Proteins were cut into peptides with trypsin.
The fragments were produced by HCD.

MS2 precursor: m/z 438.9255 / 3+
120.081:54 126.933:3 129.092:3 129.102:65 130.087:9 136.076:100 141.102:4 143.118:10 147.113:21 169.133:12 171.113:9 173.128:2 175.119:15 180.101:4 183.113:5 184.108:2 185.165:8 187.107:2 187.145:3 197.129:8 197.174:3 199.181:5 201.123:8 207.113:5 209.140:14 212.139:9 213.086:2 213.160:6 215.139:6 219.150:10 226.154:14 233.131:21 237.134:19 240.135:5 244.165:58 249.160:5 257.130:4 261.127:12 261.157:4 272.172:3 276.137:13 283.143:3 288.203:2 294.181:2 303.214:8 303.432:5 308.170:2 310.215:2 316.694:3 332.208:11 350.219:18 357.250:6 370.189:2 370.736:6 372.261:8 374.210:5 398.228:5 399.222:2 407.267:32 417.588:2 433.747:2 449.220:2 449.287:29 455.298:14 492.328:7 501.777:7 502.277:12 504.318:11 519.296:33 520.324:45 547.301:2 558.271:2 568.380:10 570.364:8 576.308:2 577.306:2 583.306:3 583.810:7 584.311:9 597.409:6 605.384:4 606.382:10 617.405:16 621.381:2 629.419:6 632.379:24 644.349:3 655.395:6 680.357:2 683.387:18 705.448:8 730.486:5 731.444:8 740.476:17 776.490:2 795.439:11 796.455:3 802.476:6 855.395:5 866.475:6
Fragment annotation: y1+ = 147.11; y2+ = 244.17; y3+ = 372.26; y4+ = 519.30; y5+ = 632.38; y5++ = 316.69; y6+ = 795.44; y6++ = 398.23; y7+ = 866.48; y7++ = 433.75; b2+ = 237.13; b3+ = 350.22; b4+ = 449.29; b5+ = 520.32; b6+ = 683.39; y1-H2O+ = 129.10; y1-NH3+ = 130.09; y2-H2O+ = 226.15; y4-CH4SO+ = 455.30; y5-CH4SO+ = 568.38; y6-CH4SO+ = 731.44; y7-CH4SO+ = 802.48; b3-H2O+ = 332.21; a2+ = 209.14; a5+ = 492.33; a6+ = 655.40; int. VA-CO = 143.12; int. VA = 171.11; int. VL-CO = 185.17; int. VL = 213.16; int. IM[+15.9949]-CO = 233.13; int. IM[+15.9949] = 261.13; int. M[+15.9949]K = 276.14; imm. Y = 136.08
Top candidate: HVLVAYIM[+15.9949]KPK (99%)
Elemental formula: C62H103N15O14S
Precursor mass error: +1.3 ppm
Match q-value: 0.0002
Order not fixed by the main ion series: H1-V2